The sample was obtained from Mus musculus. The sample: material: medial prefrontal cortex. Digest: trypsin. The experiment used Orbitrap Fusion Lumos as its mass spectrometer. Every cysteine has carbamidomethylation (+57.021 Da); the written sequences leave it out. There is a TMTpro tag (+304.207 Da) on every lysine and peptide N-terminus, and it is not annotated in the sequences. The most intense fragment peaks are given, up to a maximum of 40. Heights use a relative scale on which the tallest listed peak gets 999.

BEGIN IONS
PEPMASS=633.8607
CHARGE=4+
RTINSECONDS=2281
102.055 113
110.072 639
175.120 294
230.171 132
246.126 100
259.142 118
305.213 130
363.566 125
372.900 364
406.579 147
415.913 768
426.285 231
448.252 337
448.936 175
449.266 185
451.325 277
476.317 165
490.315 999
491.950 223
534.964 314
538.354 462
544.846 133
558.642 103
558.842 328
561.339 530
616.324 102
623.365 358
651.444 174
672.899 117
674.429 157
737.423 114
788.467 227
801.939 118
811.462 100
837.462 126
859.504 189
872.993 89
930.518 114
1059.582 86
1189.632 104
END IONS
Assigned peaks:
- y1, 175.120
- y4, 448.252
- y5, 561.339
- y6, 674.429
- y7, 788.467
- y8, 859.504
- y10, 1059.582
- b2++, 426.285
- b3++, 490.315
- b4++, 558.842
- b4+++, 372.900
- b5++, 623.365
- b5+++, 415.913
- b6++, 672.899
- b6+++, 448.936
- b7++, 737.423
- b7+++, 491.950
- b8++, 801.939
- b8+++, 534.964
- b9++, 837.462
- b9+++, 558.642
- y2-NH3, 259.142
- imm E, 102.055
- imm H, 110.072
- tag ion, 305.213
- b6+++ iso1, 449.266
Rank 1: NKQHEVEEAANILTATR (prob. 99%)
Modifications: only the fixed ones
Formula: C96[13C]14H184N28[15N]4O35
Mass error: +7.3 ppm
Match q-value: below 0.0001
Source protein: Arf-GAP with coiled-coil, ANK repeat and PH domain-containing protein 2 (Acap2, Q6ZQK5)
Location: 147-163
Observed mass: 2531.414 Da
Residues whose order the peaks leave open: N1-K2, T14-T16